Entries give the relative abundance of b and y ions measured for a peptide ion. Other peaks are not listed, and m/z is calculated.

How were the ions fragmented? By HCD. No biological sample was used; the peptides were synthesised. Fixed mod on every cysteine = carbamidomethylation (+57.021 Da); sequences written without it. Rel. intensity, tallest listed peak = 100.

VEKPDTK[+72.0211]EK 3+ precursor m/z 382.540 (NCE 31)
147.113	13	y1
227.637	1	b4 2+
229.118	7	b2
238.639	1	y3 2+
276.155	7	y2
285.150	3	b5 2+
289.163	2	y4 2+
395.203	25	y6 2+
459.251	31	y7 2+
476.271	7	y3
500.253	1	b8 2+
523.772	28	y8 2+
569.293	1	b5
577.319	14	y4
670.341	1	b6
692.346	6	y5
789.399	100	y6
917.494	1	y7

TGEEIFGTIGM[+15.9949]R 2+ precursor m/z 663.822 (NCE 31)
159.076	36	b2
175.119	100	y1
288.119	39	b3
322.154	3	y2
379.176	20	y3
417.162	67	b4
492.260	7	y4
520.266	1	y9 2+
530.246	12	b5
593.308	6	y5
650.329	43	y6
677.314	4	b6
797.397	88	y7
835.383	1	b8
910.482	20	y8
948.467	1	b9
1005.489	1	b10
1039.524	5	y9
1168.567	1	y10

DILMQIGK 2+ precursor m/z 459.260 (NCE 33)
147.113	41	y1
204.134	42	y2
229.118	59	b2
317.218	81	y3
342.202	11	b3
445.277	28	y4
576.317	63	y5
689.401	100	y6

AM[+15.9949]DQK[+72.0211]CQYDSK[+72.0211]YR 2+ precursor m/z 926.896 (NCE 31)
175.119	73	y1
219.080	71	b2
334.107	39	b3
338.182	53	y2
462.165	46	b4
538.298	34	y3
614.734	2	b9 2+
625.330	100	y4
662.281	31	b5
740.357	87	y5
903.421	98	y6
1031.479	82	y7

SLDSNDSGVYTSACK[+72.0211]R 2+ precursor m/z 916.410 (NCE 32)
175.119	100	y1
201.123	3	b2
316.150	3	b3
375.235	5	y2
403.182	2	b4
1113.536	3	y9

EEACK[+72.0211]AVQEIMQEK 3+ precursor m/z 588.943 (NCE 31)
147.113	98	y1
259.092	34	b2
268.131	5	y4 2+
276.155	45	y2
324.673	21	y5 2+
404.214	33	y3
502.758	4	y8 2+
535.254	100	y4
638.334	17	y10 2+
648.339	88	y5
777.381	97	y6
860.382	8	b7
905.440	78	y7
1004.508	36	y8
1075.545	6	y9

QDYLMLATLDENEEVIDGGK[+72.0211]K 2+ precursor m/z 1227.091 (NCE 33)
244.093	46	b2
407.156	100	b3
461.272	71	y4
520.240	33	b4
576.299	63	y5
689.383	65	y6

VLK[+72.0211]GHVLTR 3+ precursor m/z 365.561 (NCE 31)
175.119	12	y1
195.129	1	y3 2+
213.160	7	b2
244.663	1	y4 2+
276.167	12	y2
304.182	1	b5 2+
313.193	20	y5 2+
341.703	19	y6 2+
353.716	1	b6 2+
389.251	24	y3
413.276	2	b3
441.761	100	y7 2+
460.782	1	b8 2+
470.297	2	b4
488.319	25	y4
498.303	67	y8 2+
607.356	9	b5
625.378	10	y5
682.399	43	y6
882.516	7	y7

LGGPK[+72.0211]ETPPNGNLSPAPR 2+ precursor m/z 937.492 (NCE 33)
175.119	18	y1
228.134	7	b3
272.172	9	y2
440.262	25	y4
525.303	13	b5
527.294	12	y5
560.785	31	b11 2+
640.378	6	y6
654.346	5	b6
755.393	12	b7
811.442	61	y8
1120.563	100	b11